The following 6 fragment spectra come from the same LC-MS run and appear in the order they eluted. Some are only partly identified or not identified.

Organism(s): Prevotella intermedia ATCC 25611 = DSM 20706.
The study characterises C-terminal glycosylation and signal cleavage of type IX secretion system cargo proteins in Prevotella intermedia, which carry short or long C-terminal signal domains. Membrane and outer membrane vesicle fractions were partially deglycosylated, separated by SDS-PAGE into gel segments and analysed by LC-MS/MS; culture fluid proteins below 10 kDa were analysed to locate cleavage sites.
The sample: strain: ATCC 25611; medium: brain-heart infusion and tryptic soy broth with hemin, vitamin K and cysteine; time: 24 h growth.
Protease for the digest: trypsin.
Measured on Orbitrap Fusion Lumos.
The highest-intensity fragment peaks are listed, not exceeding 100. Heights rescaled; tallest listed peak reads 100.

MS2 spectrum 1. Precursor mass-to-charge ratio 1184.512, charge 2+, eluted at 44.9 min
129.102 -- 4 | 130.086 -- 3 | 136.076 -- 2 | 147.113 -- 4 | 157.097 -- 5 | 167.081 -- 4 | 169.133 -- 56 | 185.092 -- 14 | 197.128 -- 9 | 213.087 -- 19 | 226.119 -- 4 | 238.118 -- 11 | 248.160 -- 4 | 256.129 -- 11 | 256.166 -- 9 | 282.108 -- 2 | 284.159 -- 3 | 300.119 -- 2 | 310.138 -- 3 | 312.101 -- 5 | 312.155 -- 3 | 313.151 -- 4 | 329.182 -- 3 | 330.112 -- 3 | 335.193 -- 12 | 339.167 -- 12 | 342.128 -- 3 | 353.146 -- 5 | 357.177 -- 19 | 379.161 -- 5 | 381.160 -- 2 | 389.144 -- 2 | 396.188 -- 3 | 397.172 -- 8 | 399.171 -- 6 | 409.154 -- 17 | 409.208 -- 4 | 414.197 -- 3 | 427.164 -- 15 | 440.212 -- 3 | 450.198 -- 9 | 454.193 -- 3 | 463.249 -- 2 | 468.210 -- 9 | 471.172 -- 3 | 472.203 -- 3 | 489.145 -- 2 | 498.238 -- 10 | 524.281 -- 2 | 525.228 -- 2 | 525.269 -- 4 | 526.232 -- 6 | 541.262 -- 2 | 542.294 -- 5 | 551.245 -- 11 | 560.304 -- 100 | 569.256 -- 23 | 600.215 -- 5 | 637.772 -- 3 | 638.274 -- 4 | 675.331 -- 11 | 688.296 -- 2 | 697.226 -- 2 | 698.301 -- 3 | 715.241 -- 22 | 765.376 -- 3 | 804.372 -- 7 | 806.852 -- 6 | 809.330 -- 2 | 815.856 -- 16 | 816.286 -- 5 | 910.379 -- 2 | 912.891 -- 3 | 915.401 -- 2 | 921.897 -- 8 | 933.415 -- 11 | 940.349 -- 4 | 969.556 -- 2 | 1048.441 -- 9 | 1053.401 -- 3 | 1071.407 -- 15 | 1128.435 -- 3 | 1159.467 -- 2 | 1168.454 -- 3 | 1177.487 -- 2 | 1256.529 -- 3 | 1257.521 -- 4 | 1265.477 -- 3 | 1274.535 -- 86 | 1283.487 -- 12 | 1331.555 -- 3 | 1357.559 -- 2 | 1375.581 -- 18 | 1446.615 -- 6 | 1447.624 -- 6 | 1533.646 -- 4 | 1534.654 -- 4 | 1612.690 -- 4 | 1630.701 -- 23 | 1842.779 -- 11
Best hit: C(+39.99)VSPVPDPSATPEDEEDPQSTK
Match probability: 70%
Other candidates: none found
Precursor neutral mass: 2367.009 Da
Peaks accounted for: 147.113 (y(1)); 248.160 (y(2)); 335.193 (y(3)); 463.249 (y(4)); 560.304 (y(5)); 675.331 (y(6)); 804.372 (y(7)); 933.415 (y(8)); 1048.441 (y(9)); 1177.487 (y(10)); 1274.535 (y(11)); 637.772 (y(11)²⁺); 1375.581 (y(12)); 688.296 (y(12)²⁺); 1446.615 (y(13)); 1533.646 (y(14)); 1630.701 (y(15)); 815.856 (y(15)²⁺); 1842.779 (y(17)); 921.897 (y(17)²⁺); 330.112 (b(3)); 427.164 (b(4)); 526.232 (b(5)); 129.102 (y(1)-H2O); 130.086 (y(1)-NH3); 542.294 (y(5)-H2O); 915.401 (y(8)-H2O); 1159.467 (y(10)-H2O); 1256.529 (y(11)-H2O); 1257.521 (y(11)-NH3); 1612.690 (y(15)-H2O); 806.852 (y(15)-H2O²⁺); 912.891 (y(17)-H2O²⁺); 312.101 (b(3)-H2O); 409.154 (b(4)-H2O); 399.171 (a(4)); 498.238 (a(5)); 157.097 (int(SP-CO)); 167.081 (int(SP-H2O)); 169.133 (int(PV-CO)); 185.092 (int(SP)); 197.128 (int(PV)); 213.087 (int(PD)); 226.119 (int(PQ)); 238.118 (int(PSA-H2O)); 256.129 (int(PSA)); 282.108 (int(DPS-H2O)); 284.159 (int(VSP)); 300.119 (int(DPS)); 310.138 (int(PDP)); 312.155 (int(VPD)); 313.151 (int(PQS)); 342.128 (int(PED)); 357.177 (int(PSAT)); 397.172 (int(PDPS)); 409.208 (int(PVPD)); 414.197 (int(PQST)); 468.210 (int(PDPSA)); 471.172 (int(PEDE)); 489.145 (int(DEED)); 569.256 (int(PDPSAT)); 600.215 (int(PEDEE)); 715.241 (int(PEDEED)); 638.274 (y(11)²⁺ M+1); 1447.624 (y(13) M+1); 1534.654 (y(14) M+1)

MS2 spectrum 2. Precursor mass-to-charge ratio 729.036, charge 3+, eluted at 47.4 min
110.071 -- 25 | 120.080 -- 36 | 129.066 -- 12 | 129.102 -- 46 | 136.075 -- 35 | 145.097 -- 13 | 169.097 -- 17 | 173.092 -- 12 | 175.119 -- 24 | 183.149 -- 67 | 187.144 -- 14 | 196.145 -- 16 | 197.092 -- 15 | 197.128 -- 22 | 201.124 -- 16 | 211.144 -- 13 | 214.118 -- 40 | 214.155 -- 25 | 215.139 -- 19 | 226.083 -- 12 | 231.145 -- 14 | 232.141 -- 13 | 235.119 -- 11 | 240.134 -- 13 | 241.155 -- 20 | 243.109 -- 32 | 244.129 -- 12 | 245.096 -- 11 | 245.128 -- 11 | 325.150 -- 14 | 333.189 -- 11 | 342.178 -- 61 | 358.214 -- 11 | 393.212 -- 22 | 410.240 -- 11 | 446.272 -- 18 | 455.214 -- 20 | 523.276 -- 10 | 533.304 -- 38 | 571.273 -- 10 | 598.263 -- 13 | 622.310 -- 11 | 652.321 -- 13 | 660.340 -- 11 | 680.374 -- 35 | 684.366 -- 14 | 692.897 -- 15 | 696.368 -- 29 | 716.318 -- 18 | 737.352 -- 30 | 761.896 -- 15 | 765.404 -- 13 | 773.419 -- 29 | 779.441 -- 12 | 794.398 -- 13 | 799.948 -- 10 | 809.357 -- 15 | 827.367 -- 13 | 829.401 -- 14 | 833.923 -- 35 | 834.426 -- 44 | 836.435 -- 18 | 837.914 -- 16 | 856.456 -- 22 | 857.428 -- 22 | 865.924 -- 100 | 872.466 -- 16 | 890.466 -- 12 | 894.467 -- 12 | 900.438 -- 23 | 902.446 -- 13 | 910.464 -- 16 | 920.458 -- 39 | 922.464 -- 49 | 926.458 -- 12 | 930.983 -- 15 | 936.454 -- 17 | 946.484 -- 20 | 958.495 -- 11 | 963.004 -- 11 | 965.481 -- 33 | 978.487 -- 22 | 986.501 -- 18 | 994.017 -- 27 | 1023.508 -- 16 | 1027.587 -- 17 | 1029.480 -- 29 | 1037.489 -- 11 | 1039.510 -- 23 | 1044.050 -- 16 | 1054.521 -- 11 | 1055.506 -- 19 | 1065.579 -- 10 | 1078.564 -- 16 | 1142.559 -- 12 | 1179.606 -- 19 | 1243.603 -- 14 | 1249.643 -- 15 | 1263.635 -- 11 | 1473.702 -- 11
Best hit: VNQIGSLTETLEAIEM(+15.99)AH(+57.02)R
Match probability: 70%
Other candidates: none found
Precursor neutral mass: 2184.086 Da
Peaks accounted for: 175.119 (y(1)); 716.318 (y(5)); 829.401 (y(6)); 900.438 (y(7)); 1029.480 (y(8)); 1142.559 (y(9)); 1243.603 (y(10)); 622.310 (y(10)²⁺); 1473.702 (y(12)); 737.352 (y(12)²⁺); 865.924 (y(15)²⁺); 922.464 (y(16)²⁺); 986.501 (y(17)²⁺); 214.118 (b(2)); 342.178 (b(3)); 523.276 (y(4)-CH4SO); 652.321 (y(5)-CH4SO); 765.404 (y(6)-CH4SO); 836.435 (y(7)-CH4SO); 965.481 (y(8)-CH4SO); 1078.564 (y(9)-CH4SO); 1179.606 (y(10)-CH4SO); 833.923 (y(15)-CH4SO²⁺); 890.466 (y(16)-CH4SO²⁺); 197.092 (b(2)-NH3); 325.150 (b(3)-NH3); 110.071 (imm. H); 834.426 (y(15)-CH4SO²⁺ M+1)

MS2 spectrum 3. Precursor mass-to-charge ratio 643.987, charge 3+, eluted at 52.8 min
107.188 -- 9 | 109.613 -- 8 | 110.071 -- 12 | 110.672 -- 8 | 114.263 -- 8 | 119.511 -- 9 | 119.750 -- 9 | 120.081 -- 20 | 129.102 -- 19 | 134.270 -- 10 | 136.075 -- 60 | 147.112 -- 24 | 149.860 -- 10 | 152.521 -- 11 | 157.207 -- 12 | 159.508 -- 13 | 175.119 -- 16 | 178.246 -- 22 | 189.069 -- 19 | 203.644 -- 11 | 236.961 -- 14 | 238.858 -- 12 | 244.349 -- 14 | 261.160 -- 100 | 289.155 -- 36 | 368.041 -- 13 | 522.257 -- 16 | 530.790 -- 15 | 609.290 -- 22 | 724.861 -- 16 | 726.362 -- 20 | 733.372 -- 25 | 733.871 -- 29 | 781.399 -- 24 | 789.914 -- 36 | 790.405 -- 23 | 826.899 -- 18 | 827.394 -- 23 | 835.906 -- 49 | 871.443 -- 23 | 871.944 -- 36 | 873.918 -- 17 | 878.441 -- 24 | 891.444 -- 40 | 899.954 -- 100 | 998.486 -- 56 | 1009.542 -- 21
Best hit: MGYLTIEQINNILQNK + a potassium ion in place of a proton (+37.956 Da) (site open)
Match probability: 35%
Other candidates: none found
Precursor neutral mass: 1928.939 Da
Peaks accounted for: 147.112 (y(1)); 733.372 (y(12)²⁺); 789.914 (y(13)²⁺); 871.443 (y(14)²⁺); 899.954 (y(15)²⁺); 189.069 (b(2)); 129.102 (y(1)-H2O); 724.861 (y(12)-NH3²⁺); 781.399 (y(13)-NH3²⁺); 891.444 (y(15)-NH3²⁺); 136.075 (imm. Y); 733.871 (y(12)²⁺ M+1); 871.944 (y(14)²⁺ M+1)

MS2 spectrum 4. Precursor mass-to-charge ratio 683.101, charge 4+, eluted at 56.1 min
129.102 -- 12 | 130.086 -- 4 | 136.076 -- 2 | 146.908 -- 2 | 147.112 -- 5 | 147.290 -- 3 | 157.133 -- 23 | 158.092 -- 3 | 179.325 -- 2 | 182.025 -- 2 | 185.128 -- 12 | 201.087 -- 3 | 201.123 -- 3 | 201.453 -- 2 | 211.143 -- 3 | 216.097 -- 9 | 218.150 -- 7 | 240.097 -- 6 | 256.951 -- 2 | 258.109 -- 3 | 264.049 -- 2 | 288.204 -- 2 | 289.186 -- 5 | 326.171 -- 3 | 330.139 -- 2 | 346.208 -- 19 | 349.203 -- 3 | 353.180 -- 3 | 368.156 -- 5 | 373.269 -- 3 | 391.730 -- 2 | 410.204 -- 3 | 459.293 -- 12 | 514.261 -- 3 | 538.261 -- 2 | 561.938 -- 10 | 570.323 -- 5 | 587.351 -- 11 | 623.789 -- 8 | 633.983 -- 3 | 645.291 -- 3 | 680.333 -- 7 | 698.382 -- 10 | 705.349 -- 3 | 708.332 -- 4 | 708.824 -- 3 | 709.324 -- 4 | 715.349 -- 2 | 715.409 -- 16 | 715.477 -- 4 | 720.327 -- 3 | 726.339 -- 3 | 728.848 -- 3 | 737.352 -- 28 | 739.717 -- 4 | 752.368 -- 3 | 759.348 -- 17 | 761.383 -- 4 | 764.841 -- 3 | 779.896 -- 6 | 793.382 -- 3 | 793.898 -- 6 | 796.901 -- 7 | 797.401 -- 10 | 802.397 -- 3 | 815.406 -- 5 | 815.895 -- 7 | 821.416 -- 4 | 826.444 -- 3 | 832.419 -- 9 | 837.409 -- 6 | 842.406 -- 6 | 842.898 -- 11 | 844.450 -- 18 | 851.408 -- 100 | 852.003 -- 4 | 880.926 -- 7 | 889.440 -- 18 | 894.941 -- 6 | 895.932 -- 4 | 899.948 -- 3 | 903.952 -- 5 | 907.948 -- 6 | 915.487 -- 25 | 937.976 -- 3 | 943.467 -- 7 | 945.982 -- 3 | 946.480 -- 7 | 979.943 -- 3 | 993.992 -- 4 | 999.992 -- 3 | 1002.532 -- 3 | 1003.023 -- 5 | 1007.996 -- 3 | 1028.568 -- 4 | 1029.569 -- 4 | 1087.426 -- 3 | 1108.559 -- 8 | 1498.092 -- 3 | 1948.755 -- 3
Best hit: ALTNNPDLLNAALNIDIAEQQLGAAK, carrying a calcium ion in place of two protons (+37.947 Da) at an undetermined site
Match probability: 90%
Other candidates: none found
Precursor neutral mass: 2728.375 Da
Peaks accounted for: 147.112 (y(1)); 218.150 (y(2)); 289.186 (y(3)); 346.208 (y(4)); 459.293 (y(5)); 587.351 (y(6)); 715.409 (y(7)); 844.450 (y(8)); 915.487 (y(9)); 1028.568 (y(10)); 761.383 (y(14)²⁺); 796.901 (y(15)²⁺); 832.419 (y(16)²⁺); 889.440 (y(17)²⁺); 945.982 (y(18)²⁺); 1002.532 (y(19)²⁺); 1108.559 (y(21)²⁺); 185.128 (b(2)); 514.261 (b(5)); 726.339 (b(7)); 129.102 (y(1)-H2O); 130.086 (y(1)-NH3); 201.123 (y(2)-NH3); 570.323 (y(6)-NH3); 698.382 (y(7)-NH3); 826.444 (y(8)-H2O); 880.926 (y(17)-NH3²⁺); 708.332 (b(7)-H2O); 821.416 (b(8)-H2O); 157.133 (a(2)); 326.171 (int(PDL)); 330.139 (int(TNN)); 797.401 (y(15)²⁺ M+1); 1029.569 (y(10) M+1)

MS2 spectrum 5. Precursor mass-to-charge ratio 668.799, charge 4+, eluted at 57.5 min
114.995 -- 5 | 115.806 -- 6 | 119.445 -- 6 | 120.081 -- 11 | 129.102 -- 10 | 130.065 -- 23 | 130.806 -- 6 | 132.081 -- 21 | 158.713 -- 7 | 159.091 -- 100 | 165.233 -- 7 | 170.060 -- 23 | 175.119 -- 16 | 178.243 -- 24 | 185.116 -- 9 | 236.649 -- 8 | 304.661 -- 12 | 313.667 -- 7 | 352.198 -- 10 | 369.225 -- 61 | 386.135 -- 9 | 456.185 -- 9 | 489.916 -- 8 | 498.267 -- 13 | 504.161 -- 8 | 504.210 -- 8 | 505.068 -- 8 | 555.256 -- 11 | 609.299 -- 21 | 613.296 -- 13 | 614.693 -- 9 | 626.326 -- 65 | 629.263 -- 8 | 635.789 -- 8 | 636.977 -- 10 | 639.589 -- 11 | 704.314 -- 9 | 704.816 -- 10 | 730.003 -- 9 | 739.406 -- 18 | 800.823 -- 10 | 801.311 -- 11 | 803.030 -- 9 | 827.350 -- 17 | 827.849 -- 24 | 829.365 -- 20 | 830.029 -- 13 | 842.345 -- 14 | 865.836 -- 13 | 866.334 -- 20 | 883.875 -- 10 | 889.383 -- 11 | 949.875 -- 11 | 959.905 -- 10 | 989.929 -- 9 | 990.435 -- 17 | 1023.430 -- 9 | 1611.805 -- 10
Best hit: WTDKVM(+15.99)ELMDTVDEWIQEPPR with a potassium ion in place of a proton (+37.956 Da) (unlocalised)
Match probability: 35%
Other candidates: none found
Precursor neutral mass: 2671.167 Da
Peaks accounted for: 175.119 (y(1)); 369.225 (y(3)); 185.116 (y(3)²⁺); 498.267 (y(4)); 626.326 (y(5)); 313.667 (y(5)²⁺); 739.406 (y(6)); 704.314 (y(11)²⁺); 827.350 (y(13)²⁺); 829.365 (y(20)³⁺); 352.198 (y(3)-NH3); 609.299 (y(5)-NH3); 304.661 (y(5)-H2O²⁺); 613.296 (b(5)-NH3); 889.383 (b(7)-NH3); 800.823 (b(13)-H2O²⁺); 801.311 (b(13)-NH3²⁺); 865.836 (b(14)-NH3²⁺); 159.091 (imm. W); 704.816 (y(11)²⁺ M+1); 827.849 (y(13)²⁺ M+1); 866.334 (b(14)-NH3²⁺ M+1)

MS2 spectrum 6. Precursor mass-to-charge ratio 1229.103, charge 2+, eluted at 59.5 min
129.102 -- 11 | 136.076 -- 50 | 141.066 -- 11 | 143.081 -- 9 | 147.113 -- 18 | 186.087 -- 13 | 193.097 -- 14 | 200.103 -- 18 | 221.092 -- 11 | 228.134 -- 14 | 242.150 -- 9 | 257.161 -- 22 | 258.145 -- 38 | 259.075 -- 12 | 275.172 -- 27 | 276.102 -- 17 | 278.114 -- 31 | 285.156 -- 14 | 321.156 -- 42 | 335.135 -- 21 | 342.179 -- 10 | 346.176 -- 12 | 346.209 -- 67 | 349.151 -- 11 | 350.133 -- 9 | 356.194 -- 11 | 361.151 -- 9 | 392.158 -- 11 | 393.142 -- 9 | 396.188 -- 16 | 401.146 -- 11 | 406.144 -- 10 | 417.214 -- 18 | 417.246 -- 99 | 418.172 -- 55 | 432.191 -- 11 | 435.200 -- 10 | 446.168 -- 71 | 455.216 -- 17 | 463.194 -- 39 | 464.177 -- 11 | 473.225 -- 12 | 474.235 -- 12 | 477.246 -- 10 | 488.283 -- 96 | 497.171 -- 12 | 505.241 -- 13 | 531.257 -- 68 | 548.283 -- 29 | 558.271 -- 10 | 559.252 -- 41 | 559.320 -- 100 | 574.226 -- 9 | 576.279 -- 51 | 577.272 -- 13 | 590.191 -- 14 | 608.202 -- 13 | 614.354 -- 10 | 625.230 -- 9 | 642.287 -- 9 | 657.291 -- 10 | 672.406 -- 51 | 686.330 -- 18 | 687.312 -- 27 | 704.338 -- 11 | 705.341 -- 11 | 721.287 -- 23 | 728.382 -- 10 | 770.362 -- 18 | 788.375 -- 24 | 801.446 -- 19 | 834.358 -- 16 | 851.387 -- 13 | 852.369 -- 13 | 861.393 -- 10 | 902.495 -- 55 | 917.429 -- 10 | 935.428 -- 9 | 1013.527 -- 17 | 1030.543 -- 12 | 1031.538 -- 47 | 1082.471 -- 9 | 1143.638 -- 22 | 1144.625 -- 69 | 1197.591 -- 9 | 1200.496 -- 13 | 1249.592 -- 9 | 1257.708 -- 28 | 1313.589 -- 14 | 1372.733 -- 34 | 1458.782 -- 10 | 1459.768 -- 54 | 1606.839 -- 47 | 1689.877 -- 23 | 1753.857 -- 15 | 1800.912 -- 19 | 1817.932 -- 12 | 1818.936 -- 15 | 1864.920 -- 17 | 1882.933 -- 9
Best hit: AGGYNIQM(+15.99)FSDILQ(+0.98)TEIAAAAQK
Match probability: 99%
Other candidates: none found
Molecular formula: C107H169N27O37S; Intensity explained: 72%; Backbone bonds with an ion: 20 of 22; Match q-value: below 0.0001; Precursor neutral mass: 2456.191 Da; Stretches of unproven order: A1-G3
Peaks accounted for: 147.113 (y(1)); 275.172 (y(2)); 346.209 (y(3)); 417.246 (y(4)); 488.283 (y(5)); 559.320 (y(6)); 672.406 (y(7)); 801.446 (y(8)); 902.495 (y(9)); 1031.538 (y(10)); 1144.625 (y(11)); 1257.708 (y(12)); 1372.733 (y(13)); 1459.768 (y(14)); 1606.839 (y(15)); 1753.857 (y(16)); 186.087 (b(3)); 349.151 (b(4)); 463.194 (b(5)); 576.279 (b(6)); 704.338 (b(7)); 1200.496 (b(11)); 1313.589 (b(12)); 129.102 (y(1)-H2O); 257.161 (y(2)-H2O); 258.145 (y(2)-NH3); 1013.527 (y(10)-H2O); 1689.877 (y(16)-CH4SO); 1817.932 (y(17)-CH4SO); 446.168 (b(5)-NH3); 558.271 (b(6)-H2O); 559.252 (b(6)-NH3); 686.330 (b(7)-H2O); 687.312 (b(7)-NH3); 1249.592 (b(12)-CH4SO); 321.156 (a(4)); 435.200 (a(5)); 548.283 (a(6)); 143.081 (int(AA)); 193.097 (int(GY-CO)); 200.103 (int(AQ)); 221.092 (int(GY)); 228.134 (int(NI)); 242.150 (int(IQ)); 276.102 (int(QM(+15.99))); 278.114 (int(YN)); 285.156 (int(AAAA)); 335.135 (int(GYN)); 342.179 (int(AAAQ)); 350.133 (int(FSD)); 356.194 (int(NIQ)); 392.158 (int(GGYN)); 473.225 (int(LQ(+0.98)TE)); 497.171 (int(M(+15.99)FSD)); 136.076 (imm. Y); 1818.936 (y(17)-CH4SO M+1)